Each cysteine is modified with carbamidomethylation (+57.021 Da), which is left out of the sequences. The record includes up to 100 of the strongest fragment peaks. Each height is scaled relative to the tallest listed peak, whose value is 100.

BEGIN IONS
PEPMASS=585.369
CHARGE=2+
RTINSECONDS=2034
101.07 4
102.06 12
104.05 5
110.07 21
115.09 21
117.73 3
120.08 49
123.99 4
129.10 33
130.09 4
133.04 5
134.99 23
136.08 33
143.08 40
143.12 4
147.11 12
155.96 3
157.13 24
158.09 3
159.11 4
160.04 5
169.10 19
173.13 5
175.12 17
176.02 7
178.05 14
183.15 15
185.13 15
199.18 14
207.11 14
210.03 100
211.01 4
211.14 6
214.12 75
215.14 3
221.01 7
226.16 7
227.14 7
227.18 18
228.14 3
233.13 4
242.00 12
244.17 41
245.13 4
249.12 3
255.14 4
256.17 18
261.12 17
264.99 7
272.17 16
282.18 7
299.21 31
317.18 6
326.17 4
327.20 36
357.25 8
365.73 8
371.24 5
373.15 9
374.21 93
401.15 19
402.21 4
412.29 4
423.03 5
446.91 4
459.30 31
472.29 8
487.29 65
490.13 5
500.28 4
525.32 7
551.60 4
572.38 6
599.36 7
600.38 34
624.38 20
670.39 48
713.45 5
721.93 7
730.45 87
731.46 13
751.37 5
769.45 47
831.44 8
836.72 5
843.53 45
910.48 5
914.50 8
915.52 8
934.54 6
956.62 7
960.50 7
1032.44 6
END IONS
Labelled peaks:
147.11 y1
244.17 y2
357.25 y3
730.45 y6
365.73 y6^2
843.53 y7
956.62 y8
143.08 b2
214.12 b3
327.20 b4
129.10 y1-H2O
130.09 y1-NH3
226.16 y2-H2O
227.14 y2-NH3
115.09 a2
299.21 a4
256.17 AAI internal
374.21 LPY internal
487.29 ILPY internal
136.08 Imm-Y
Plausible peptides:
- AAAILPYLIPK - secure
Monoisotopic mass: 1168.7220 Da
Intensity explained: 44%
Bonds covered: 7 of 10
Protein: HEAT repeat domain containing protein (ACA1_062590, L8GWY7)
Location: 2245-2255
Taxon: Acanthamoeba castellanii
Residues the ladder does not order: P6-L8

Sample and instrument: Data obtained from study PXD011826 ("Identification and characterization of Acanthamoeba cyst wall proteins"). The sample analysed here came from Acanthamoeba castellanii str. Neff. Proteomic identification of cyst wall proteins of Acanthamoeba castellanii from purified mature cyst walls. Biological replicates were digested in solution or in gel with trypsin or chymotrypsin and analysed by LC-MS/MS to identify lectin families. Sample details: strain: Neff; material: purified mature cyst walls. Proteins were proteolysed with trypsin.